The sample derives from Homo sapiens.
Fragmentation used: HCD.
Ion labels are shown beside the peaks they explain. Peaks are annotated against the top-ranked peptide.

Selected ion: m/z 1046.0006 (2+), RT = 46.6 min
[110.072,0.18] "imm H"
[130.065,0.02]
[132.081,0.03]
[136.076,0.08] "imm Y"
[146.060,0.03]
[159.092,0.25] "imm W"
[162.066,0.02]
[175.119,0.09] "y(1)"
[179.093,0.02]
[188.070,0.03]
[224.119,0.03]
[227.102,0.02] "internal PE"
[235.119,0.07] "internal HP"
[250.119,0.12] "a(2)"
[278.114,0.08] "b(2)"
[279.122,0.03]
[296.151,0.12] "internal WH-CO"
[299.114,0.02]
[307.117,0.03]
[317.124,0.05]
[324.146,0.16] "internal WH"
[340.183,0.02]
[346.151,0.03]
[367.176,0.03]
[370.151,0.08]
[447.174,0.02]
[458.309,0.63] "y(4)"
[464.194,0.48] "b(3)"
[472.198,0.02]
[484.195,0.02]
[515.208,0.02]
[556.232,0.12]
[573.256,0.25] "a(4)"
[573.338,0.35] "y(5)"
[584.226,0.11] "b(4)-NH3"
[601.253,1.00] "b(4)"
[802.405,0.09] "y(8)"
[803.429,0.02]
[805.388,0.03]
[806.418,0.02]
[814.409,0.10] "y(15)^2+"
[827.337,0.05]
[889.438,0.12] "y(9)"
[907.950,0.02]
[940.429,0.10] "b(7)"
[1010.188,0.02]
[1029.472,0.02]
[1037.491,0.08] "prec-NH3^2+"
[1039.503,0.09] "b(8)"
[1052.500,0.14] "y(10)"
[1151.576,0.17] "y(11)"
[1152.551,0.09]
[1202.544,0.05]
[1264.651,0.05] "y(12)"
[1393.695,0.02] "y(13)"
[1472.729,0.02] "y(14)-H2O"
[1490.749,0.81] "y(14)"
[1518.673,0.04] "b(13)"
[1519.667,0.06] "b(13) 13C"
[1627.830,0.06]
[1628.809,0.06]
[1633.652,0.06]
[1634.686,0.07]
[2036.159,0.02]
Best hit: NYWHPEIVYSGGDDGLLR
Reliability: secure
Other possibilities: none found
Theoretical neutral mass: 2089.9858 Da; Intensity explained: 83%; Protein: Diphthine methyltransferase (DPH7, Q9BTV6); Location: 204-221; Observed mass: 2089.987 Da